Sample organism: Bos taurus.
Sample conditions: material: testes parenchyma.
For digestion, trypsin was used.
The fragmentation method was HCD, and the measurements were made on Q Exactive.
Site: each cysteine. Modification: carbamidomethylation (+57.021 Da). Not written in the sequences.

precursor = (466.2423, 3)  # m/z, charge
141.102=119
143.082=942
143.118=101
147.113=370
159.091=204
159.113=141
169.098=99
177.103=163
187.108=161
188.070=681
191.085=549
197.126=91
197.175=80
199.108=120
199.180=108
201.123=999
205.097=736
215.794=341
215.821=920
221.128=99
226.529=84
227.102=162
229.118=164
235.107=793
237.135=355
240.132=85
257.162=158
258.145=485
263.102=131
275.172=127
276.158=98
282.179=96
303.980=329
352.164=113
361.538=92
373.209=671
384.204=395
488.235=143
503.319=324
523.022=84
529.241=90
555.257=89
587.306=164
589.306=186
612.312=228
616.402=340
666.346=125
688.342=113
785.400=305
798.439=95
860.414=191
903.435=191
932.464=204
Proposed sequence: DLVHFPTVDPEK, 99%
Chemical formula: C64H97N15O20 | Calculated mass: 1395.7034 Da | Mass error: +1.2 ppm | Protein match: Protein O-glucosyltransferase 2 (POGLUT2, A0AAA9SME9) | Residues: 163-174 | Organism: Bos taurus | Order taken from the database: D1-L2, V3-H4
Interpreted peaks:
147.113  y1+
187.108  y3++
201.123  a2+
229.118  b2+
258.145  y2-H2O+
276.158  y2+
373.209  y3+
384.204  y7-H2O++
488.235  y4+
587.306  y5+
612.312  b5+
688.342  y6+
785.400  y7+
932.464  y8+